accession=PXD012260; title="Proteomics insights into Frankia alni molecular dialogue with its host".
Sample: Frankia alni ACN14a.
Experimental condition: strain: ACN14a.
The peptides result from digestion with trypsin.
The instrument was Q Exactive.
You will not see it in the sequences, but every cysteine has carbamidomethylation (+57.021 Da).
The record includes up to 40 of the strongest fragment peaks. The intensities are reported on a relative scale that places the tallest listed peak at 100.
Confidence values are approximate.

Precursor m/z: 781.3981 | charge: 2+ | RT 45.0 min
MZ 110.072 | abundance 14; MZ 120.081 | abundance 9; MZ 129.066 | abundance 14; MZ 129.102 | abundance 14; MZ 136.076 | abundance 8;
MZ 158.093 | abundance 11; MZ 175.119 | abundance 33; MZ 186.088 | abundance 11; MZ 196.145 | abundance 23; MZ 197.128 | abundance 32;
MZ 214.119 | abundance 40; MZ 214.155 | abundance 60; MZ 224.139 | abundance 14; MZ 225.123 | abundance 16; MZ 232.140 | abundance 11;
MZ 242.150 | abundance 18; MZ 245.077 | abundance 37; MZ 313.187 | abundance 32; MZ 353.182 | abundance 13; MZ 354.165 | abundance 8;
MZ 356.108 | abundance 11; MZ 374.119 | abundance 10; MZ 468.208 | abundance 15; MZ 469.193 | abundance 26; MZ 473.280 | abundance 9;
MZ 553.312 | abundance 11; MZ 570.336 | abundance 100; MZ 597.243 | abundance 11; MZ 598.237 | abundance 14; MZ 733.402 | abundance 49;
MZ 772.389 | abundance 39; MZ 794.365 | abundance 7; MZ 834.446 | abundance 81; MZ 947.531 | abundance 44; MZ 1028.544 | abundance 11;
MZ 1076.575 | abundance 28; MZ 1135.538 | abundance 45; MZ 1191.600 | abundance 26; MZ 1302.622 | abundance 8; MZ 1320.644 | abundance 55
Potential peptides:
* QIEDELTYPGQIR | 99%
Mods: none | Formula: C68H108N18O24 | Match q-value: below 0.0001 | Neutral mass: 1560.782 Da
Peak labels: imm. Y = 136.076 | y1-17 = 158.093 | y1 = 175.119 | int(GQ) = 186.088 | a2 = 214.155 | b2-18 = 224.139 | b2-17 = 225.123 | b2 = 242.150 | int(ED) = 245.077 | b3-18 = 353.182 | b3-17 = 354.165 | int(EDE-18) = 356.108 | int(EDE) = 374.119 | b4-18 = 468.208 | b4-17 = 469.193 | y4 = 473.280 | y5-17 = 553.312 | y5 = 570.336 | b5-17 = 598.237 | y6 = 733.402 | precursor-18^2 = 772.389 | y7 = 834.446 | y8 = 947.531 | y9 = 1076.575 | y10 = 1191.600 | y11-18 = 1302.622 | y11 = 1320.644